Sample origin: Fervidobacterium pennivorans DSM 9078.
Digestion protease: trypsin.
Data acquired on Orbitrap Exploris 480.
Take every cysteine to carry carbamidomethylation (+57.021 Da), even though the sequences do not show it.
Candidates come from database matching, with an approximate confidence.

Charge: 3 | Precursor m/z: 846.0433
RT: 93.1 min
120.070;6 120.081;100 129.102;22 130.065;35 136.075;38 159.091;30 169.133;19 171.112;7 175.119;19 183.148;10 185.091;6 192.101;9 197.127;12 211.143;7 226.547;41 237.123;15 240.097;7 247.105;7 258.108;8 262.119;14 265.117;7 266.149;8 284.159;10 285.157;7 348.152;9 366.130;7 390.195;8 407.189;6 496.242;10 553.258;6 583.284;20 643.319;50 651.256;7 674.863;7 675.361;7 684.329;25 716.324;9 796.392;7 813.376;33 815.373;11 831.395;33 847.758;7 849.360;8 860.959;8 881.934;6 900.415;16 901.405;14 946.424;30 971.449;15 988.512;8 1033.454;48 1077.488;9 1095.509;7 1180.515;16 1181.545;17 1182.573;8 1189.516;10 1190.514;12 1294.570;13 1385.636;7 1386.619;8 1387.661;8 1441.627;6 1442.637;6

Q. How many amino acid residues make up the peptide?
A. Residues: 22.

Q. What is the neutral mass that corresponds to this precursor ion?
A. M = (m/z − 1.00728) × 3 = 2535.108 Da.

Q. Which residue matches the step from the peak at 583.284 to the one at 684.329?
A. Peak-to-peak difference 101.045; matches threonine (T), residue mass 101.048.

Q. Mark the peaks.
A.
175.119 → y1
583.284 → y5
684.329 → y6
831.395 → y7
946.424 → y8
1033.454 → y9
1180.515 → y10
1294.570 → y11
1441.627 → y12
265.117 → b2
813.376 → y7-H2O
247.105 → b2-H2O
348.152 → b3-H2O
651.256 → b6-H2O
849.360 → b8-H2O
237.123 → a2
262.119 → int FN
120.081 → Imm-F
136.075 → Imm-Y
1442.637 → y12 isotope

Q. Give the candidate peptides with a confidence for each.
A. YTTSDTPTVEFNFSDFTSGTYR
Match confidence: high

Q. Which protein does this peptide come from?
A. Uncharacterized protein (Ferpe_1343, H9UD27), residues 713 to 734.

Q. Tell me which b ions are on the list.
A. b2.

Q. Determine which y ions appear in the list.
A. y1, y5, y6, y7, y8, y9, y10, y11 and y12.